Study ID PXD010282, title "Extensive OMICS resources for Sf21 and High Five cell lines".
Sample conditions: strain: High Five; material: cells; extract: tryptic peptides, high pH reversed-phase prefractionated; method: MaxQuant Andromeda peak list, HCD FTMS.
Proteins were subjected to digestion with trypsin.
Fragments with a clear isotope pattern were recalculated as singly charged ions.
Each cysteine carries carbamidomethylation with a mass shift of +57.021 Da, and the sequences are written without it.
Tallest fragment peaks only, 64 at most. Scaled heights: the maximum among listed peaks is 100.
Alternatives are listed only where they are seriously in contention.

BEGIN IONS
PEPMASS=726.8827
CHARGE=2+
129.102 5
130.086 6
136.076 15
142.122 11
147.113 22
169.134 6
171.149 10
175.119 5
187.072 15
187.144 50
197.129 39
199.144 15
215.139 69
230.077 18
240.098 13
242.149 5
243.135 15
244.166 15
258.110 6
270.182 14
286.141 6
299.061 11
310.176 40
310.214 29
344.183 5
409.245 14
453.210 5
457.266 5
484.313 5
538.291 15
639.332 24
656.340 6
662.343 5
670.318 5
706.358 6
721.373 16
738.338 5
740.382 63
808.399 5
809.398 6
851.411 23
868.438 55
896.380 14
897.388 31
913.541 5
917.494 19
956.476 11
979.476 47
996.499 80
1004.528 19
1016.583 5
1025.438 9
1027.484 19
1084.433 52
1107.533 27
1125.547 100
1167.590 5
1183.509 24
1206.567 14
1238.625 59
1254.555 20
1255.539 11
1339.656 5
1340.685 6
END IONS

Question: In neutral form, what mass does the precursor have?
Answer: Computed: 1451.751 Da. Method: (m/z − 1.00728) × 2.

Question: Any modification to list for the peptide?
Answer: No.

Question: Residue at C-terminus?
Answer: K = lysine.

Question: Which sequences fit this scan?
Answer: {"LTLEQQTTEVYK": 0.99}

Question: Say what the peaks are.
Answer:
y1-H2O	129.102
y1-NH3	130.086
imm Y	136.076
y1	147.113
a2	187.144
b2-H2O	197.129
b2	215.139
int. EQ-H2O	240.098
int. LE	243.135
int. EQ	258.110
y2	310.176
b3-H2O	310.214
int. TLE	344.183
y3	409.245
b4	457.266
y4	538.291
y5	639.332
y6	740.382
y7-NH3	851.411
y7	868.438
y8-NH3	979.476
y8	996.499
b9-NH3	1027.484
y9-H2O	1107.533
y9	1125.547
y10	1238.625